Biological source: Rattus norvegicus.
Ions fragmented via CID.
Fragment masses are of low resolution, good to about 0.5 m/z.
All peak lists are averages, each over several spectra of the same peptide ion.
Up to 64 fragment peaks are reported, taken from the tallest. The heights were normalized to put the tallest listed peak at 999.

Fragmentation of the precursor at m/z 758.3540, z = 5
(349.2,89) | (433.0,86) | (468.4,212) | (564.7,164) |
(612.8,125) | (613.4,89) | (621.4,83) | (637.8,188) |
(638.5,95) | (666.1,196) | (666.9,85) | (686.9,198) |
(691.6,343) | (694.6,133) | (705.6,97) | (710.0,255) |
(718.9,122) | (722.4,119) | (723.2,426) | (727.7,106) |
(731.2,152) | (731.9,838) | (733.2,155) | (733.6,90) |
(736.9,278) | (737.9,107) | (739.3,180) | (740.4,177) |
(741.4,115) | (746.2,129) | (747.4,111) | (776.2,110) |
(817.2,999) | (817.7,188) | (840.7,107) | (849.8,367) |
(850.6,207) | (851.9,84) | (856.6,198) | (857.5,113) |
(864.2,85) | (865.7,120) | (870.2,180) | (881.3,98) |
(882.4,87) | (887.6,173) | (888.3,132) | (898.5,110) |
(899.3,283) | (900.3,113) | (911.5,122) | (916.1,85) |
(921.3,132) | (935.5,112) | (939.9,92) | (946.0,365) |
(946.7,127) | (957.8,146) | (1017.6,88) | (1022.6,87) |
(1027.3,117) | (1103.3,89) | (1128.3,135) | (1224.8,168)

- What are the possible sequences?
  RHPYFYAPELLYYAEKYNEVLTQC[Carbamidomethyl]C[Carbamidomethyl]TESDK
Reliability: 0.99

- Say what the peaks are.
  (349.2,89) y3 | (433.0,86) b6^2+ | (468.4,212) b7^2+ | (564.7,164) none |
(612.8,125) none | (613.4,89) none | (621.4,83) y10^2+ | (637.8,188) b10^2+ |
(638.5,95) none | (666.1,196) none | (666.9,85) none | (686.9,198) none |
(691.6,343) none | (694.6,133) b11^2+ | (705.6,97) none | (710.0,255) none |
(718.9,122) none | (722.4,119) none | (723.2,426) none | (727.7,106) none |
(731.2,152) none | (731.9,838) none | (733.2,155) none | (733.6,90) none |
(736.9,278) none | (737.9,107) none | (739.3,180) y6 | (740.4,177) none |
(741.4,115) none | (746.2,129) none | (747.4,111) none | (776.2,110) none |
(817.2,999) b19^3+ | (817.7,188) none | (840.7,107) none | (849.8,367) b20^3+ |
(850.6,207) none | (851.9,84) none | (856.6,198) none | (857.5,113) none |
(864.2,85) none | (865.7,120) none | (870.2,180) none | (881.3,98) y7-H2O |
(882.4,87) none | (887.6,173) none | (888.3,132) none | (898.5,110) none |
(899.3,283) y7 | (900.3,113) y7 iso1 | (911.5,122) none | (916.1,85) none |
(921.3,132) none | (935.5,112) b7 | (939.9,92) none | (946.0,365) y23-H2O^3+ |
(946.7,127) none | (957.8,146) b15^2+ | (1017.6,88) none | (1022.6,87) none |
(1027.3,117) y8 | (1103.3,89) b17^2+ | (1128.3,135) y9 | (1224.8,168) b19^2+

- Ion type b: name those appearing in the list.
  b6, b7, b10, b11, b15, b17, b19 and b20.

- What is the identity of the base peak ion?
  The ion at m/z 817.2 is b19^3+, corresponding to the first 19 residues (RHPYFYAPELLYYAEKYNE), charge 3+.

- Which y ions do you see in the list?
  y3, y6, y7, y8, y9 and y10.